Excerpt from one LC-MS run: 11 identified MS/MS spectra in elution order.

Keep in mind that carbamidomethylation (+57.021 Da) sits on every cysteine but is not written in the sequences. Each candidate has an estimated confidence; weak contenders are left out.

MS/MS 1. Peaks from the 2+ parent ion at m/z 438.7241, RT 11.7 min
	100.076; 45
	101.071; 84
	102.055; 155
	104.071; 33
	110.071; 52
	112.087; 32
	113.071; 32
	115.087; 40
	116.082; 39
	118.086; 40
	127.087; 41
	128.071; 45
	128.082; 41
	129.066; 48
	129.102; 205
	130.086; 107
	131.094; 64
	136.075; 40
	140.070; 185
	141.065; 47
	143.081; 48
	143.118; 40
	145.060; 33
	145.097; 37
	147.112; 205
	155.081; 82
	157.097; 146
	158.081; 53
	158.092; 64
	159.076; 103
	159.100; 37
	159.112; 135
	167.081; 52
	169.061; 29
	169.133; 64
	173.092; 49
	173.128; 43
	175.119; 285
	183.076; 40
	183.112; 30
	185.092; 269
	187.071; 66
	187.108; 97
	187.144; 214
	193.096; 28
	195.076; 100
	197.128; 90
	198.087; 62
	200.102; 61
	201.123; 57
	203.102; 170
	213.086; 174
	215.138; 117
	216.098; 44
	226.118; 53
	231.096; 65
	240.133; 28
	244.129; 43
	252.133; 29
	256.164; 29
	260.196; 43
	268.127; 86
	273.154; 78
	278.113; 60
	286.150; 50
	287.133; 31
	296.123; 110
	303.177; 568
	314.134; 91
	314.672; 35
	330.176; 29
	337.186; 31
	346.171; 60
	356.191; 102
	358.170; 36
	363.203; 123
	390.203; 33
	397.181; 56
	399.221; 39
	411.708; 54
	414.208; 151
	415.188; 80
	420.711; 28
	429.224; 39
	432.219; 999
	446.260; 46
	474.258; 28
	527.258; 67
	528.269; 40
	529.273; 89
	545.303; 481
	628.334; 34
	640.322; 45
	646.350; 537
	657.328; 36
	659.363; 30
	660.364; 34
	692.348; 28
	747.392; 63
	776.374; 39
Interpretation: ETTLEQR (99%)
Theoretical neutral mass: 875.4349 Da; Stretches of unproven order: none
What each peak is: 101.071 -> immonium Q, 102.055 -> a1, 112.087 -> immonium R-NH3, 158.092 -> y1-NH3, 175.119 -> y1, 187.144 -> int. TL-CO, 197.128 -> int. TL-H2O, 203.102 -> a2, 213.086 -> b2-H2O, 215.138 -> int. TL, 231.096 -> b2, 273.154 -> y4^2, 286.150 -> y2-NH3, 303.177 -> y2, 314.134 -> b3-H2O, 314.672 -> y5-H2O^2, 414.208 -> y3-H2O, 415.188 -> y3-NH3, 432.219 -> y3, 545.303 -> y4, 628.334 -> y5-H2O, 646.350 -> y5, 747.392 -> y6

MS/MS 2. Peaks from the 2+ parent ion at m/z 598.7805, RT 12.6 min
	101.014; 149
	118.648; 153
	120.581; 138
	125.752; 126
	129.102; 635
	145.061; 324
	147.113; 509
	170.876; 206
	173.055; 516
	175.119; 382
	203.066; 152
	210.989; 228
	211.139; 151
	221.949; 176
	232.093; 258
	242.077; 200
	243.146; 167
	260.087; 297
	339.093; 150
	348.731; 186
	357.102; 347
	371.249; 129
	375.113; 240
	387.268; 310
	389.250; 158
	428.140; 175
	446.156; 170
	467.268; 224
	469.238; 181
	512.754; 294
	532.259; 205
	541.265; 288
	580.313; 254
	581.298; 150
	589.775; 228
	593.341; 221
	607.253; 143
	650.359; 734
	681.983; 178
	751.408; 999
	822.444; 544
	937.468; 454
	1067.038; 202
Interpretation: DGSDATGGFNKK (99%)
Theoretical neutral mass: 1195.5469 Da; Stretches of unproven order: G8-F9, N10-K11
What each peak is: 129.102 -> y1-H2O, 145.061 -> a2, 147.113 -> y1, 173.055 -> b2, 203.066 -> int. SD, 232.093 -> a3, 242.077 -> b3-H2O, 243.146 -> int. NK, 260.087 -> b3, 357.102 -> b4-H2O, 375.113 -> b4, 389.250 -> y3, 428.140 -> b5-H2O, 446.156 -> b5, 469.238 -> y9^2, 512.754 -> y10^2, 532.259 -> y11-H2O^2, 541.265 -> y11^2, 589.775 -> precursor-H2O^2, 593.341 -> y5, 650.359 -> y6, 751.408 -> y7, 822.444 -> y8, 937.468 -> y9

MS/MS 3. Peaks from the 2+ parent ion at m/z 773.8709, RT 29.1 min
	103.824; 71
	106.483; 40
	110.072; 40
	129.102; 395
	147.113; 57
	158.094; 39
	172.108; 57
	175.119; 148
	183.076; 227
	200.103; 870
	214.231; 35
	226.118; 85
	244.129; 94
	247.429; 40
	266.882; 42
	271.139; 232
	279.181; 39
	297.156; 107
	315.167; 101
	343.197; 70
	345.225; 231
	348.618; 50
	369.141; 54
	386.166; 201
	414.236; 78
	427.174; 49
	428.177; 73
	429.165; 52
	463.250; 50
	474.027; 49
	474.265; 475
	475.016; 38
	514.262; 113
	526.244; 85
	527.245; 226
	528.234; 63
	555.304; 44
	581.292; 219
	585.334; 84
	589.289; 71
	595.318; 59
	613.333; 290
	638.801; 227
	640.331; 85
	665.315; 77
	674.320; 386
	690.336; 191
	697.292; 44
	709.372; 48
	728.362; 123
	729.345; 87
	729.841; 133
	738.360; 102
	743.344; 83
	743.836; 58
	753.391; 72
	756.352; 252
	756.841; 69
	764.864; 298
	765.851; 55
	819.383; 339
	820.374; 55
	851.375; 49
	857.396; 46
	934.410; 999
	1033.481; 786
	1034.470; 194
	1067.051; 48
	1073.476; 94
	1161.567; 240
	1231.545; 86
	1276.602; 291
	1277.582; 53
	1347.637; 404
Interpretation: AQADKVDETDEGLR (99%)
Theoretical neutral mass: 1545.7271 Da; Stretches of unproven order: G12-L13
What each peak is: 158.094 -> y1-NH3, 172.108 -> a2, 175.119 -> y1, 183.076 -> b2-NH3, 200.103 -> b2, 244.129 -> int. DK, 271.139 -> b3, 315.167 -> int. ADK, 343.197 -> int. DKV, 345.225 -> y3, 369.141 -> b4-NH3, 386.166 -> b4, 414.236 -> int. ADKV, 474.265 -> y4, 514.262 -> b5, 528.234 -> b10-H2O^2, 581.292 -> y10^2, 585.334 -> a6, 589.289 -> y5, 595.318 -> b6-H2O, 613.333 -> b6, 638.801 -> y11^2, 665.315 -> y12-H2O^2, 674.320 -> y12^2, 690.336 -> y6, 728.362 -> b7, 729.345 -> y13-H2O^2, 729.841 -> y13-NH3^2, 738.360 -> y13^2, 764.864 -> precursor-H2O^2, 819.383 -> y7, 857.396 -> b8, 934.410 -> y8, 1033.481 -> y9, 1073.476 -> b10, 1161.567 -> y10, 1276.602 -> y11, 1347.637 -> y12

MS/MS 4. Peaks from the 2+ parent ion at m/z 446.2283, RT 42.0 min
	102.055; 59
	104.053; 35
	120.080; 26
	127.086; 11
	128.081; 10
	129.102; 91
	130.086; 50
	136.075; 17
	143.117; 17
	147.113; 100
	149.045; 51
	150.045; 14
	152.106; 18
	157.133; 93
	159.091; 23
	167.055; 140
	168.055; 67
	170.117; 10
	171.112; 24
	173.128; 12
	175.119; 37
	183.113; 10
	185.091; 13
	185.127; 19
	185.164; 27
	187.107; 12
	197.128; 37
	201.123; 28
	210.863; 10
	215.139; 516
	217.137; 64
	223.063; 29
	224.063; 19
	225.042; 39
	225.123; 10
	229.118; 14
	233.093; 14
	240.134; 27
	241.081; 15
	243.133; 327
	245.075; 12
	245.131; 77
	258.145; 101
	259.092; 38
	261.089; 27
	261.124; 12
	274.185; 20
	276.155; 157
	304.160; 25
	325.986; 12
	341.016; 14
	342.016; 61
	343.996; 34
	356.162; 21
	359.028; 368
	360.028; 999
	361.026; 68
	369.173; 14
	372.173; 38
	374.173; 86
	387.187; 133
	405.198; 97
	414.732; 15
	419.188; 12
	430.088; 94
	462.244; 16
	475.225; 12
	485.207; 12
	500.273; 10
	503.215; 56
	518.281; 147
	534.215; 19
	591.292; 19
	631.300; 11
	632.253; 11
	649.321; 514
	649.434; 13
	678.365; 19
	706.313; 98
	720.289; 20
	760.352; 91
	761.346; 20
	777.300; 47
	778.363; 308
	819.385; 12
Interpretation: LEMLEEK (99%)
Theoretical neutral mass: 890.4419 Da; Stretches of unproven order: none
What each peak is: 102.055 -> immonium E, 104.053 -> immonium M, 129.102 -> y1-H2O, 130.086 -> y1-NH3, 147.113 -> y1, 215.139 -> a2, 217.137 -> int. ML-CO, 225.123 -> b2-H2O, 233.093 -> int. EM-CO, 241.081 -> int. EE-H2O, 243.133 -> b2, 245.131 -> int. ML, 258.145 -> y2-H2O, 259.092 -> int. EE, 261.089 -> int. EM, 276.155 -> y2, 356.162 -> b3-H2O, 372.173 -> int. LEE, 374.173 -> b3, 387.187 -> y3-H2O, 405.198 -> y3, 500.273 -> y4-H2O, 503.215 -> int. EMLE, 518.281 -> y4, 649.321 -> y5, 760.352 -> y6-H2O, 778.363 -> y6

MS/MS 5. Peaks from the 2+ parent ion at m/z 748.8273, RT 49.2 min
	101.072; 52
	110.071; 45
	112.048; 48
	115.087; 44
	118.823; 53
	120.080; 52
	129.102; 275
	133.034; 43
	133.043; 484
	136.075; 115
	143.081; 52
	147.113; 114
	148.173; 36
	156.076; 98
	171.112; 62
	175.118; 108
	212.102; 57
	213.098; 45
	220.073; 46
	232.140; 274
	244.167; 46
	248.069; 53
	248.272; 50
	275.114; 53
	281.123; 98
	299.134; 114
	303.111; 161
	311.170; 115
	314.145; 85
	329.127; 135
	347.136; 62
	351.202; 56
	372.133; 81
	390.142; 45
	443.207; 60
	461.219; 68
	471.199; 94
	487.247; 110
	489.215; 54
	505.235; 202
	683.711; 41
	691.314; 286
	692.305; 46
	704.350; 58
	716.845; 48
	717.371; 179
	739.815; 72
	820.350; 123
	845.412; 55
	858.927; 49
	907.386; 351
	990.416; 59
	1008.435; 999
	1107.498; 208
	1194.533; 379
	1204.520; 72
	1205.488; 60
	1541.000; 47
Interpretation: AACSVTSEWSADGR (99%)
Theoretical neutral mass: 1495.6362 Da; Stretches of unproven order: S10-D12
What each peak is: 115.087 -> a2, 133.043 -> immonium C(cam), 143.081 -> b2, 175.118 -> y1, 220.073 -> int. CS-CO, 232.140 -> y2, 248.069 -> int. CS, 275.114 -> a3, 303.111 -> b3, 329.127 -> int. CSV-H2O, 347.136 -> int. CSV, 372.133 -> b4-H2O, 390.142 -> b4, 461.219 -> a5, 471.199 -> b5-H2O, 489.215 -> b5, 505.235 -> y5, 691.314 -> y6, 739.815 -> precursor-H2O^2, 820.350 -> y7, 907.386 -> y8, 990.416 -> y9-H2O, 1008.435 -> y9, 1107.498 -> y10, 1194.533 -> y11

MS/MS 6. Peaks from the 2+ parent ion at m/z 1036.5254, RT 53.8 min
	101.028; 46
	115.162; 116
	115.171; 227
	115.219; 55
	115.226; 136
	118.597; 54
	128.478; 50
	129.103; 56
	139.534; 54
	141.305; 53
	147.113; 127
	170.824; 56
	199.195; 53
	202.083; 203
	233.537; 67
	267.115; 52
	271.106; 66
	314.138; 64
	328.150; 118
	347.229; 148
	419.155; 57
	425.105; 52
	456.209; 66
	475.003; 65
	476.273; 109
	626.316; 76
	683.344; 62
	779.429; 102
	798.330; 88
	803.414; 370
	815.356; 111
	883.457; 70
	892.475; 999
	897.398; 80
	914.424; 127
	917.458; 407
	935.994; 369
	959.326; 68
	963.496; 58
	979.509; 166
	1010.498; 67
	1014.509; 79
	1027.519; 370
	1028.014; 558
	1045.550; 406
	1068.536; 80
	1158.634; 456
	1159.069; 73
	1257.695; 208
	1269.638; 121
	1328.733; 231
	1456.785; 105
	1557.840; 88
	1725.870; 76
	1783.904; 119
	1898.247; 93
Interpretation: NSSPETQAVLKNPTEESLK (99%)
Theoretical neutral mass: 2071.0433 Da; Stretches of unproven order: P4-E5, P13-E15, S17-L18
What each peak is: 129.103 -> y1-H2O, 147.113 -> y1, 202.083 -> b2, 271.106 -> b3-H2O, 328.150 -> int. PET, 347.229 -> y3, 456.209 -> int. PETQ, 476.273 -> y4, 626.316 -> b12-H2O^2, 779.429 -> y14^2, 798.330 -> b8-NH3, 803.414 -> y7, 815.356 -> b8, 883.457 -> y16-H2O^2, 892.475 -> y16^2, 897.398 -> b9-NH3, 914.424 -> b9, 917.458 -> y8, 935.994 -> y17^2, 979.509 -> y18^2, 1027.519 -> b10, 1028.014 -> precursor-NH3^2, 1045.550 -> y9, 1158.634 -> y10, 1257.695 -> y11, 1269.638 -> b12, 1328.733 -> y12, 1456.785 -> y13, 1557.840 -> y14

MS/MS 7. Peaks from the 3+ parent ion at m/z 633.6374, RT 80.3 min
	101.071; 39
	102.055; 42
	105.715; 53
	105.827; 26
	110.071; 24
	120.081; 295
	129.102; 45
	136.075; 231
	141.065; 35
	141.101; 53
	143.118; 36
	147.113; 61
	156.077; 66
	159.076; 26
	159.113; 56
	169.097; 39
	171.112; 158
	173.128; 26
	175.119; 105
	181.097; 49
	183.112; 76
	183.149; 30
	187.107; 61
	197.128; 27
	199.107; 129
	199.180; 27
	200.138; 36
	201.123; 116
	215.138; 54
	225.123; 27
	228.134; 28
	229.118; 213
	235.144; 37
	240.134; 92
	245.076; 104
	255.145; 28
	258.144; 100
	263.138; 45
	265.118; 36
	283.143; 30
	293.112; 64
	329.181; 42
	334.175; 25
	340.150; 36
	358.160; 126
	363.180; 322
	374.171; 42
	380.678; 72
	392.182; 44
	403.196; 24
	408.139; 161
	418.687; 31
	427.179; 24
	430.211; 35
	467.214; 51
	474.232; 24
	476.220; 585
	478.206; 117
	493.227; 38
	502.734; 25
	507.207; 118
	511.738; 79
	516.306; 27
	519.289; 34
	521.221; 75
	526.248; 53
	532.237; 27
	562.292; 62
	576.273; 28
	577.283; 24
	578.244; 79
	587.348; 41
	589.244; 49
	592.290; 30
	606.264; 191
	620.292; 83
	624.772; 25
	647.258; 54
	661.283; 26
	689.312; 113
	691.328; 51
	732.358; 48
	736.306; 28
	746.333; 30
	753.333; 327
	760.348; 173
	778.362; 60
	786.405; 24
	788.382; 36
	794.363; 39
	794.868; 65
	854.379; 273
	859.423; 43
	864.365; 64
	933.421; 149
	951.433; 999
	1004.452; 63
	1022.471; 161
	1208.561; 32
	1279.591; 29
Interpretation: IDEYVASVAPTFQDGMR (99%)
Theoretical neutral mass: 1897.8880 Da; Stretches of unproven order: I1-D2, G15-M16
What each peak is: 101.071 -> immonium Q, 102.055 -> immonium E, 120.081 -> immonium F, 136.075 -> immonium Y, 141.065 -> int. AS-H2O, 141.101 -> int. AP-CO, 143.118 -> int. VA-CO, 159.076 -> int. AS, 159.113 -> int. SV-CO, 169.097 -> int. AP, 171.112 -> int. VA, 175.119 -> y1, 181.097 -> int. PT-H2O, 187.107 -> int. SV, 199.107 -> int. PT, 201.123 -> a2, 229.118 -> b2, 235.144 -> int. YV-CO, 240.134 -> int. VAS-H2O, 245.076 -> int. DE, 258.144 -> int. VAS, 263.138 -> int. YV, 265.118 -> int. EY-CO, 293.112 -> int. EY, 329.181 -> int. ASVA, 334.175 -> int. YVA, 340.150 -> b3-H2O, 358.160 -> b3, 363.180 -> y3, 374.171 -> int. EYV-H2O, 392.182 -> int. EYV, 408.139 -> int. DEY, 418.687 -> y7-H2O^2, 467.214 -> y8-H2O^2, 474.232 -> int. PTFQ, 476.220 -> y8^2, 478.206 -> y4, 493.227 -> a4, 502.734 -> y9-H2O^2, 507.207 -> int. DEYV, 511.738 -> y9^2, 521.221 -> b4, 589.244 -> y5-NH3, 606.264 -> y5, 620.292 -> b5, 691.328 -> b6, 736.306 -> y6-NH3, 753.333 -> y6, 760.348 -> b7-H2O, 778.362 -> b7, 854.379 -> y7, 859.423 -> b8-H2O, 933.421 -> y8-H2O, 951.433 -> y8, 1004.452 -> y9-H2O, 1022.471 -> y9, 1208.561 -> y11

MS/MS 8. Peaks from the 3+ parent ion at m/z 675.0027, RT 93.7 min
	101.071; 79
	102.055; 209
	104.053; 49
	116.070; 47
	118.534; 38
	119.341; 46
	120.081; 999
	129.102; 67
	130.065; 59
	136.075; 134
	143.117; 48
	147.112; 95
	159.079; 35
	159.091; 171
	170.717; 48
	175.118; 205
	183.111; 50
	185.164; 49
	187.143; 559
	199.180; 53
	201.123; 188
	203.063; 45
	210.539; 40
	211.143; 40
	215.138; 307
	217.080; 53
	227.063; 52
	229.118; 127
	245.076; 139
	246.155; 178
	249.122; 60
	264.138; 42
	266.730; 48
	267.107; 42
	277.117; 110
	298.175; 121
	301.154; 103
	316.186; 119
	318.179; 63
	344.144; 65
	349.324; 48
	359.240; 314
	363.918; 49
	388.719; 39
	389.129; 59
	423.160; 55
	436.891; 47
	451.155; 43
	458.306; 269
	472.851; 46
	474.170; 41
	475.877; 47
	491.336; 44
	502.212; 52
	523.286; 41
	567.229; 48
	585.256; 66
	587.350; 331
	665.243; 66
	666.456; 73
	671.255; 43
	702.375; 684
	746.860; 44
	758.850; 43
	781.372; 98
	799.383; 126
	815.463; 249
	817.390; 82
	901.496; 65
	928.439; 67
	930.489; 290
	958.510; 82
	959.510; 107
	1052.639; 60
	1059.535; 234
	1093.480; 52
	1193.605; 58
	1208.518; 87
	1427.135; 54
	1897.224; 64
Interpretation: TLTIGDDTFEDLDEVIAR (99%)
Theoretical neutral mass: 2021.9793 Da; Stretches of unproven order: T1-L2, I4-T8
What each peak is: 102.055 -> immonium E, 120.081 -> immonium F, 175.118 -> y1, 187.143 -> a2, 201.123 -> int. DL-CO, 215.138 -> b2, 217.080 -> int. DT, 229.118 -> int. DL, 245.076 -> int. ED, 246.155 -> y2, 249.122 -> int. TF, 277.117 -> int. FE, 298.175 -> b3-H2O, 316.186 -> b3, 344.144 -> int. DLD, 359.240 -> y3, 389.129 -> int. GDDT, 458.306 -> y4, 587.350 -> y5, 702.375 -> y6, 799.383 -> b8-H2O, 815.463 -> y7, 817.390 -> b8, 930.489 -> y8, 1059.535 -> y9, 1208.518 -> b11

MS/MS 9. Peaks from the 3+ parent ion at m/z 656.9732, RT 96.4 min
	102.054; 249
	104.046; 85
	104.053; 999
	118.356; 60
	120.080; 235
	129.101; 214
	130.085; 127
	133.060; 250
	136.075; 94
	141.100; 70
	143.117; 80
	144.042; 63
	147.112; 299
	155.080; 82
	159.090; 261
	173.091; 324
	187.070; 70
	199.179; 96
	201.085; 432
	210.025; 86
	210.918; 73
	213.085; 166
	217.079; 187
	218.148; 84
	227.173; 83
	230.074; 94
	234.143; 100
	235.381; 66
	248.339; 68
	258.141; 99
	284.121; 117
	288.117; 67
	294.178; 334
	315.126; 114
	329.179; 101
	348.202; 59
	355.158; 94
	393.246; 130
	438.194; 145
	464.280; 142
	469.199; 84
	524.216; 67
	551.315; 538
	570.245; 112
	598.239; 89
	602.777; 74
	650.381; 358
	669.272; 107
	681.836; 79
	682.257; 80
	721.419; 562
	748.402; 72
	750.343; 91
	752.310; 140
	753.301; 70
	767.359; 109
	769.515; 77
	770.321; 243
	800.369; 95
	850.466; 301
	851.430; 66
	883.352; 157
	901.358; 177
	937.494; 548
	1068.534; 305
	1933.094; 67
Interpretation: AENPDAATMMSEAVSAVFK (99%)
Theoretical neutral mass: 1967.8969 Da; Stretches of unproven order: A1-E2, P4-A6
What each peak is: 102.054 -> immonium E, 104.053 -> immonium M, 120.080 -> immonium F, 129.101 -> y1-H2O, 130.085 -> y1-NH3, 147.112 -> y1, 173.091 -> a2, 187.070 -> int. DA, 201.085 -> b2, 213.085 -> int. PD, 217.079 -> int. SE, 258.141 -> int. AVS, 284.121 -> int. PDA, 288.117 -> int. SEA, 294.178 -> y2, 315.126 -> b3, 329.179 -> int. AVSA, 355.158 -> int. PDAA, 393.246 -> y3, 464.280 -> y4, 551.315 -> y5, 570.245 -> a6, 598.239 -> b6, 650.381 -> y6, 669.272 -> b7, 721.419 -> y7, 752.310 -> b8-H2O, 753.301 -> b8-NH3, 770.321 -> b8, 850.466 -> y8, 883.352 -> b9-H2O, 901.358 -> b9, 937.494 -> y9, 1068.534 -> y10

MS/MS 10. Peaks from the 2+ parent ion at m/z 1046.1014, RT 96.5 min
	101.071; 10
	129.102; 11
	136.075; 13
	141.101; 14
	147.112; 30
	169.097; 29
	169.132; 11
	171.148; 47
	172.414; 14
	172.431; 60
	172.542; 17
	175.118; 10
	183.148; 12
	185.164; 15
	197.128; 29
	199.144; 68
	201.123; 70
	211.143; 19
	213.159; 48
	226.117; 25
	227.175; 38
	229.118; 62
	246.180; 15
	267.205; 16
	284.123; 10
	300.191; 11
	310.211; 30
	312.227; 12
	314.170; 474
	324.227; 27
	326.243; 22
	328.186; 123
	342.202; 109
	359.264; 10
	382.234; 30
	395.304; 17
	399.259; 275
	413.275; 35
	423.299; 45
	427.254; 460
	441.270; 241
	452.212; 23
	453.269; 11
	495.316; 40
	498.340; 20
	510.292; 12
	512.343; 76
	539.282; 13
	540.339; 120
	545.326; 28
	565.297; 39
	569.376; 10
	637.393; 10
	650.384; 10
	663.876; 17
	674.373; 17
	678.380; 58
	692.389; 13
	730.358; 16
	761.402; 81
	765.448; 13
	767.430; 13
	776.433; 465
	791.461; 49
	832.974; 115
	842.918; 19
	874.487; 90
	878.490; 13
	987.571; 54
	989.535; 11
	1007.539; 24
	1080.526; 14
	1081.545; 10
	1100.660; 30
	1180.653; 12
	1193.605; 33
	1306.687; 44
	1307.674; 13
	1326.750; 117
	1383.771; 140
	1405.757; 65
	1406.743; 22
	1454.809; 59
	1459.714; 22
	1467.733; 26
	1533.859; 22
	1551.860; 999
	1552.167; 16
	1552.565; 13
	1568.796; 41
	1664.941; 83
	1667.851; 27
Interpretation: VVDILPAGPELIISEGELVK (99%)
Theoretical neutral mass: 2090.1875 Da; Stretches of unproven order: P9-E10, G16-E17
What each peak is: 129.102 -> y1-H2O, 141.101 -> int. PA-CO, 147.112 -> y1, 169.097 -> int. PA, 171.148 -> a2, 183.148 -> int. LP-CO, 185.164 -> int. LV-CO, 199.144 -> b2, 201.123 -> int. IS, 211.143 -> int. LP, 213.159 -> int. LV, 226.117 -> int. PAG, 227.175 -> int. IL, 229.118 -> int. DI, 246.180 -> y2, 284.123 -> int. GPE, 314.170 -> b3, 324.227 -> int. ILP, 328.186 -> int. VDI, 342.202 -> int. DIL, 359.264 -> y3, 399.259 -> a4, 427.254 -> b4, 441.270 -> int. VDIL, 452.212 -> int. PAGPE, 453.269 -> int. PELI, 512.343 -> a5, 540.339 -> b5, 545.326 -> y5, 565.297 -> int. PAGPEL, 637.393 -> b6, 663.876 -> y12^2, 674.373 -> y6, 692.389 -> y13^2, 761.402 -> y7, 765.448 -> b8, 767.430 -> y15-H2O^2, 776.433 -> y15^2, 832.974 -> y16^2, 874.487 -> y8, 987.571 -> y9, 1100.660 -> y10, 1326.750 -> y12, 1383.771 -> y13, 1454.809 -> y14, 1533.859 -> y15-H2O, 1551.860 -> y15, 1664.941 -> y16

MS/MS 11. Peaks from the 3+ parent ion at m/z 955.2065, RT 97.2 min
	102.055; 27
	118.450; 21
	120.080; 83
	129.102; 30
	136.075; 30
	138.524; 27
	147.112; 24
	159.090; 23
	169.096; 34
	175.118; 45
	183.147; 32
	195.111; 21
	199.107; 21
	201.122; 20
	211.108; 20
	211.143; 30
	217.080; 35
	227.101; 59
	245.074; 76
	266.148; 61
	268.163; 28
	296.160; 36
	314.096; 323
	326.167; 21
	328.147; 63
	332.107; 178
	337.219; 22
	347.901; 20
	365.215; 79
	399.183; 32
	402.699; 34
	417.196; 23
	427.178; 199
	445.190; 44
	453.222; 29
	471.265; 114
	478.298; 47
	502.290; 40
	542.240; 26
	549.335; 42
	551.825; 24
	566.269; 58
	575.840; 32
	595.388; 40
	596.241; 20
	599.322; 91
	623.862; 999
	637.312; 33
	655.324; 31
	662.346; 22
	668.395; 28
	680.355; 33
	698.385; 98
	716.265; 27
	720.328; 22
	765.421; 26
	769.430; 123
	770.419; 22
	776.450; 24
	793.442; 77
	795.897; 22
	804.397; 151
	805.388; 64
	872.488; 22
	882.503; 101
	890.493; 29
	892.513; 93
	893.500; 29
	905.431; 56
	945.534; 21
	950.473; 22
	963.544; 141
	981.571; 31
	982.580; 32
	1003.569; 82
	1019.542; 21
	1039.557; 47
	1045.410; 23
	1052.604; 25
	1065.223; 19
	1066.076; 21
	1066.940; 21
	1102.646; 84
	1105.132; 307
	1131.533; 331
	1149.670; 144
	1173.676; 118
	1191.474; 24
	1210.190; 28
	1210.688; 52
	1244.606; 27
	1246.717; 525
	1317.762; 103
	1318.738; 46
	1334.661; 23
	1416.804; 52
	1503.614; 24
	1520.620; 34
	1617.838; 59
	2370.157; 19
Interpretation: DESIPLPPTPTSVLVAPPAVLAVQPAGAR (99%)
Theoretical neutral mass: 2862.5855 Da; Stretches of unproven order: D1-E2, P7-T9, P10-V13, P25-A28
What each peak is: 102.055 -> immonium E, 169.096 -> int. AP, 175.118 -> y1, 183.147 -> int. IP-CO, 195.111 -> int. PP, 199.107 -> int. PT, 201.122 -> int. SI, 211.143 -> int. IP, 217.080 -> a2, 245.074 -> b2, 266.148 -> int. APP, 268.163 -> int. VAP, 296.160 -> int. PPT, 314.096 -> b3-H2O, 332.107 -> b3, 365.215 -> int. VAPP, 417.196 -> a4, 427.178 -> b4-H2O, 445.190 -> b4, 471.265 -> y5, 478.298 -> int. PPAVL, 542.240 -> b5, 549.335 -> int. PPAVLA, 599.322 -> y6, 623.862 -> y13^2, 637.312 -> b6-H2O, 655.324 -> b6, 698.385 -> y7, 769.430 -> y8, 882.503 -> y9, 950.473 -> b9, 981.571 -> y10, 982.580 -> y10 isotope, 1052.604 -> y11, 1105.132 -> y23^2, 1149.670 -> y12, 1210.190 -> y25^2, 1210.688 -> y25^2 isotope, 1246.717 -> y13, 1317.762 -> y14, 1334.661 -> b13, 1416.804 -> y15, 1617.838 -> b16
Likely also present: VDDDGDVAQEFLSEVIPETPGPYNTR, charge 3, m/z 955.12; its peaks: 716.265 -> b7, 804.397 -> y7, 1131.533 -> y10, 1191.474 -> b11, 1520.620 -> b14

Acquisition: Origin (species): Marchantia polymorpha. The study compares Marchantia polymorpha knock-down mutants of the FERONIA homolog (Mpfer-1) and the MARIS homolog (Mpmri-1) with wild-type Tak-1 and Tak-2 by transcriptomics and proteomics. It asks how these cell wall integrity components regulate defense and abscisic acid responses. Sample details: run type: fraction series; material: thallus with rhizoids; pooled conditions: Tak-1, Tak-2, Mpfer-1, Mpmri-1; extract: strong cation exchange fractionation; fraction: SCX fraction 5. The proteins were cleaved with trypsin. Spectra were recorded on Q Exactive Plus using HCD fragmentation.